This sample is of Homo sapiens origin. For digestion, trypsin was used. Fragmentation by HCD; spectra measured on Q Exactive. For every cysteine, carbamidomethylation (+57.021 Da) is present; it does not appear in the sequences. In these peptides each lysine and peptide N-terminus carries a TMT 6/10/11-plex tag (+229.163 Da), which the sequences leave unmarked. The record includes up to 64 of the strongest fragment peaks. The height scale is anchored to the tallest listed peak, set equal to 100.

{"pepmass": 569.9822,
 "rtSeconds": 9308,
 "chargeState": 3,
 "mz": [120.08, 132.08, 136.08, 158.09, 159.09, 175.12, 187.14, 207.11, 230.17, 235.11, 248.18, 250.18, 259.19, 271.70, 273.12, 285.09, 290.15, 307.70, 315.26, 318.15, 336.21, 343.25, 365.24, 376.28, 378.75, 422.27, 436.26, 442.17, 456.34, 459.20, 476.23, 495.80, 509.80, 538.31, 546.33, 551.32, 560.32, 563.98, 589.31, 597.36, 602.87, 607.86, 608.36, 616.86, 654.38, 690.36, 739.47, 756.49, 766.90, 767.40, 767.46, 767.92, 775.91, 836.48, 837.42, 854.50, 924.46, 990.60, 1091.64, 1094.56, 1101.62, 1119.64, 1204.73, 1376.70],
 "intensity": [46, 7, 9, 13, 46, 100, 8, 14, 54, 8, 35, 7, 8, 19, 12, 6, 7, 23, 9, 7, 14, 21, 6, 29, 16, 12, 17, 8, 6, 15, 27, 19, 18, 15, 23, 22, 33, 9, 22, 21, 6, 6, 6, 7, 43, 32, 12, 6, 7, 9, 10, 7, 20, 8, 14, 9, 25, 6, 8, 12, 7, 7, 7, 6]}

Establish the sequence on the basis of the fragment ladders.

For the precursor at m/z 569.9822 in charge state 3+, the neutral mass is 1706.925 Da.

Start at 19.018 (water plus a proton) and follow the y series from the C-terminus:
y1 175.12: +156.10 = R
y2 290.15: +115.03 = D
y3 476.23: +186.08 = W
y4 589.31: +113.08 = L/I
y5 690.36: +101.05 = T
y6 837.42: +147.06 = F
y7 924.46: +87.04 = S
y9 1094.56: +170.10 = a gap that could be A + V, or G + L/I
MH+ exceeds the last y ion by 613.37, corresponding to an unread stretch

b ions in order from the N-terminus, measured from a proton (1.007):
b1 343.25: +342.24 = L/I with the terminal +229.16
b ion 1119.64: +776.39 = an unread stretch

Across the two ladders, b 343.25 to the complement of y 1094.56: 271.13 = a gap that could be D + R

Result: L[271.13 Da][170.10 Da]SFTLWDR, incomplete where a mass is shown. Any L could be I.

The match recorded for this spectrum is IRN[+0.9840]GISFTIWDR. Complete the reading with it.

271.13 = RN[+0.9840] (calculated 271.128)
170.10 = GI (calculated 170.106)
Peptide mass: 1706.931 Da (calculated).

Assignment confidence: 0.99
Explained peaks: 175.12 y(1) +R; 290.15 y(2) +D; 476.23 y(3) +W; 589.31 y(4) +I; 690.36 y(5) +T; 837.42 y(6) +F; 924.46 y(7) +S; 1094.56 y(9) +GI; 343.25 b(1) +I; 250.18 b(2) 2+ +R; 307.70 b(3) 2+ +N[+0.9840]; 336.21 b(4) 2+ +G; 436.26 b(6) 2+ +IS; 509.80 b(7) 2+ +F; 1119.64 b(8) +T; 560.32 b(8) 2+; 616.86 b(9) 2+ +I; 158.09 y(1)-NH3; 273.12 y(2)-NH3; 459.20 y(3)-NH3; 597.36 b(3)-NH3; 654.38 b(4)-NH3; 767.46 b(5)-NH3; 854.50 b(6)-NH3; 1101.62 b(8)-H2O; 551.32 b(8)-H2O 2+; 607.86 b(9)-H2O 2+; 315.26 a(1); 1091.64 a(8); 563.98 p-H2O 3+; 207.11 int. SF-CO; 235.11 int. SF; 120.08 imm. F; 159.09 imm. W; 230.17 cleaved tag; 608.36 b(9)-H2O 2+ isotope